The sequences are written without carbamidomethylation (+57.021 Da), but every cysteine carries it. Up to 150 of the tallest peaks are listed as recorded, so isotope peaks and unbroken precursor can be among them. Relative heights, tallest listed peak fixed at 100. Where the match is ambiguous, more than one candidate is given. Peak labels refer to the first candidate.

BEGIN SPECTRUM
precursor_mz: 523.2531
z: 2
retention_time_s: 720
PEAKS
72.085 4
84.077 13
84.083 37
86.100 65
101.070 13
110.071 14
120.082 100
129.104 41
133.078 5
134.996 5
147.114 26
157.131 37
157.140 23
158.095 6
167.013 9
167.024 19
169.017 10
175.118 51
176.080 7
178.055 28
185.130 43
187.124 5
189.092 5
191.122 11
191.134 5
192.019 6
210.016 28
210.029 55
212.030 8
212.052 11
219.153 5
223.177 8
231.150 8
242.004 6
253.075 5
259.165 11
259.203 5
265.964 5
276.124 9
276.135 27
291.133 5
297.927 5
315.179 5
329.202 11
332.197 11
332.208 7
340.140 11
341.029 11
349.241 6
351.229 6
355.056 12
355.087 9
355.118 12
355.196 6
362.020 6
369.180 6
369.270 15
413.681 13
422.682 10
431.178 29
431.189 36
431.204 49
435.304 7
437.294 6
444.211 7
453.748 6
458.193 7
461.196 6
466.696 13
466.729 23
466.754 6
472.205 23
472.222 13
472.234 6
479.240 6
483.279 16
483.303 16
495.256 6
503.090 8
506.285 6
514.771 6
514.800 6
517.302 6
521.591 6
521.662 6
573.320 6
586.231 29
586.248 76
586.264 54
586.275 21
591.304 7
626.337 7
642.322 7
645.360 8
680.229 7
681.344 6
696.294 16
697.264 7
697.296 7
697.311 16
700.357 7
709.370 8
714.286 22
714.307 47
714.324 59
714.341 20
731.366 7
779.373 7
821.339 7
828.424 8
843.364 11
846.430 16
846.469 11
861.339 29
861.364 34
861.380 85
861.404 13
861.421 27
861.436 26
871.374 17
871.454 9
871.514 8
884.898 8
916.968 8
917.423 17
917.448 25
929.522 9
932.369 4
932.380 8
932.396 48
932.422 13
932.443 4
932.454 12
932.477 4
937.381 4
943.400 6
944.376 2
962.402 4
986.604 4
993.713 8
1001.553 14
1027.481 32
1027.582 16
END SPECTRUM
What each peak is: 120.08 [immonium F] | 861.38 [y6] | 586.25 [y4] | 175.12 [y1] | 714.31 [y5] | 185.13 [b2] | 157.13 [a2] | 431.19 [y6++] | 472.21 [y3] | 871.37 [b7] | 110.07 [immonium H] | 932.42 [y7] | 101.07 [immonium Q] | 332.20 [b3] | 422.68 [y6-NH3++] | 458.19 [y7-NH3++]
Proposed sequence: LAFQNCHR (0.99)
Modifications: only the fixed ones
Molecular formula: C44H68N16O12S
Intensity explained: 26%
Bonds covered: 6 of 7
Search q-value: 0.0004
Measured neutral mass: 1044.492 Da
Order not shown by the fragments: C6-H7

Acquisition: The sample is from Streptomyces globisporus. Sample details: material: mycelium; setting: rhizosphere isolate of wild medicinal plants; medium: ISP-4 broth; time: 3 days growth; extract: intracellular proteins, tryptic digest. Proteins were proteolysed with trypsin. Tandem mass spectra were obtained on TripleTOF 5600.